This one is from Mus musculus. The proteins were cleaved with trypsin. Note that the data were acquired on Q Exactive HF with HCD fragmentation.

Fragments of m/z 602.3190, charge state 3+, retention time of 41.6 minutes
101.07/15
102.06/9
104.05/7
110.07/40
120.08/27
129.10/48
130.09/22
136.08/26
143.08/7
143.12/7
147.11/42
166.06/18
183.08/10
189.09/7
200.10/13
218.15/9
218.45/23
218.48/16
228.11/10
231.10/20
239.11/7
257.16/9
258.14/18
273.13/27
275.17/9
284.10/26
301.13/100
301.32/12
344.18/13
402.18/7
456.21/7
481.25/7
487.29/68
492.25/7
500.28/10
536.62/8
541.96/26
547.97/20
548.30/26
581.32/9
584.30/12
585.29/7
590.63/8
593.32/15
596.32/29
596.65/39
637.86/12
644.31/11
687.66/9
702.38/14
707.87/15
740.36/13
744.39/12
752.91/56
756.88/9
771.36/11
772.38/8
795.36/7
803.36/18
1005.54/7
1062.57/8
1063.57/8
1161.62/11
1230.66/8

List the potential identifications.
{"YHTEIVFARTSPQQK": "99%"}

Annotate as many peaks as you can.
147.11: y1
275.17: y2
500.28: y4
1062.57: y9
1161.62: y10
581.32: y10++
637.86: y11++
702.38: y12++
752.91: y13++
547.97: y14+++
301.13: b2
402.18: b3
644.31: b5
129.10: y1-H2O
130.09: y1-NH3
257.16: y2-H2O
258.14: y2-NH3
744.39: y13-NH3++
756.88: b13-H2O++
273.13: a2
596.32: precursor-H2O+++
596.65: precursor-NH3+++
189.09: internal-TS
231.10: internal-TE
239.11: internal-HT
344.18: internal-TEI
101.07: Imm-Q
102.06: Imm-E
110.07: Imm-H
120.08: Imm-F
136.08: Imm-Y
548.30: y14+++ isotope
1063.57: y9 isotope